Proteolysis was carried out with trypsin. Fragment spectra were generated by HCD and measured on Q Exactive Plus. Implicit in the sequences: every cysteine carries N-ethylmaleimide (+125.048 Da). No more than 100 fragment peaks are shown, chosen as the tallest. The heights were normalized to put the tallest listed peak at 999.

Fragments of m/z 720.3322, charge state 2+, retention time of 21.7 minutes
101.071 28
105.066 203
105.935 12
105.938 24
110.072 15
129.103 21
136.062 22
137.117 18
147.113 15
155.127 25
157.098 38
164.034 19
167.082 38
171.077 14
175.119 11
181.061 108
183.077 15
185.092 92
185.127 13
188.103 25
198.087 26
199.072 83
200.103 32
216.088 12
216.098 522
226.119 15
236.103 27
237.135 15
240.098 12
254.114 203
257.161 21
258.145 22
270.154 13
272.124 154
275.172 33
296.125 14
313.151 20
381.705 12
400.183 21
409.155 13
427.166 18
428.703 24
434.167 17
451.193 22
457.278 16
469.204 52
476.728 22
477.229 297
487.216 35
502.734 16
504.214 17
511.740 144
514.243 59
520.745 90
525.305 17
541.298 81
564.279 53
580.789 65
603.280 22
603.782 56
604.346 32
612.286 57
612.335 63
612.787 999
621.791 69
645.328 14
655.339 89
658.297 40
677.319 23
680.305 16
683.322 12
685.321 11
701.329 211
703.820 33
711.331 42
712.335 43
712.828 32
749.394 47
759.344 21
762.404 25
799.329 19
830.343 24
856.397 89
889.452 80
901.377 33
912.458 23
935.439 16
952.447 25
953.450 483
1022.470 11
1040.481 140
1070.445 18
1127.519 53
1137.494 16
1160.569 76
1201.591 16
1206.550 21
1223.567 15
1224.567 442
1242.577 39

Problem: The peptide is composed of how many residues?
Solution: Peptide length = 14 residues.

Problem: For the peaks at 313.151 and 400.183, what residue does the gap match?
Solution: Observed 87.032, residue mass 87.032, matched to serine (S).

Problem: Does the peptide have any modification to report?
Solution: Yes, the peptide carries oxidation on M12 and a heavy SILAC label on K14.

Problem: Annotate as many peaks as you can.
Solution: 155.127 y1, 270.154 y2, 514.243 y4, 658.297 y6, 759.344 y7, 856.397 y8, 428.703 y8(2+), 953.450 y9, 477.229 y9(2+), 1040.481 y10, 520.745 y10(2+), 1127.519 y11, 1224.567 y12, 612.787 y12(2+), 216.098 b2, 313.151 b3, 400.183 b4, 487.216 b5, 137.117 y1-H2O, 889.452 y9-CH4SO, 935.439 y9-H2O, 1022.470 y10-H2O, 511.740 y10-H2O(2+), 1160.569 y12-CH4SO, 1206.550 y12-H2O, 580.789 y12-CH4SO(2+), 603.782 y12-H2O(2+), 198.087 b2-H2O, 199.072 b2-NH3, 296.125 b3-NH3, 469.204 b5-H2O, 188.103 a2, 711.331 parent-H2O(2+), 157.098 PS-CO internal, 167.082 PS-H2O internal, 185.092 PS internal, 226.119 QP internal, 254.114 PSS-H2O internal, 272.124 PSS internal, 101.071 immonium Q

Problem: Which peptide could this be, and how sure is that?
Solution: SQPSSPPTGSPM[Oxidation]DK[Label:13C(6)15N(2)]
Confidence in the match: high

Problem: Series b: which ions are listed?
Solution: b2, b3, b4 and b5.

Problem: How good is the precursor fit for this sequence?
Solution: The calculated m/z equals 720.3318; accordingly, the error equals +0.6 ppm.

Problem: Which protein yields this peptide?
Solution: Signal recognition particle receptor subunit alpha homolog (SrpRalpha, Q9U5L1), residues 170 to 183.

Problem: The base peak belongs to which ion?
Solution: It is y12(2+) at m/z 612.787: the last 12 residues (PSSPPTGSPMDK), charge 2+.